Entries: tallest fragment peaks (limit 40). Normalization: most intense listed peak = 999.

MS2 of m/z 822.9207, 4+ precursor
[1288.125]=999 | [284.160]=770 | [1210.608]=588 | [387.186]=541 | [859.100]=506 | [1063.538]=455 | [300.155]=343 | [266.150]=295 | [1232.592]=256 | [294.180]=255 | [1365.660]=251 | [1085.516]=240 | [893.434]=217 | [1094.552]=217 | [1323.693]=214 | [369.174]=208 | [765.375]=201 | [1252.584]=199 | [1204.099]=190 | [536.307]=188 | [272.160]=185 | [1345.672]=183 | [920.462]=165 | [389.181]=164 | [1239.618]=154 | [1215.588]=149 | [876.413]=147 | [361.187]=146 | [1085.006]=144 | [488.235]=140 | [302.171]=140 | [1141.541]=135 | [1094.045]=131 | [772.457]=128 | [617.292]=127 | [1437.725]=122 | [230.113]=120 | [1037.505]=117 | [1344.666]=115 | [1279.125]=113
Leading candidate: ITSIADIPAGYIDKENELIFGIQNDELFK + a sodium ion in place of a proton (+21.982 Da) (site open)
Match probability: 0.90
Other contenders: none
Protein: Formate acetyltransferase (pfl, Q59934); Location: 79-107; Species: Streptococcus mutans; Observed mass: 3287.654 Da
Ion assignments:
- y2, 294.18
- y4, 536.31
- y6, 765.38
- y7, 893.43
- y9, 1063.54
- y10, 1210.61
- y11, 1323.69
- y17^2, 1037.51
- y18^2, 1094.05
- y20^2, 1204.10
- y21^2, 1239.62
- y22^2, 1288.13
- y22^3, 859.10
- y23^2, 1344.67
- y25^2, 1437.73
- b3, 302.17
- y7-NH3, 876.41
- y22-H2O^2, 1279.13
- b3-H2O, 284.16
- int. SIA, 272.16
- int. IAD, 300.16
- int. SIAD, 387.19
- int. PAGY, 389.18
- int. PAGYID, 617.29
- y18^2 13C, 1094.55

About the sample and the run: Sample species: Streptococcus mutans serotype C. Conditions of this sample: material: cytoplasmic membrane; medium: Terleckyj defined medium; genotype: srtA deletion. Protease for the digest: trypsin. Instrument of acquisition: Q Exactive HF.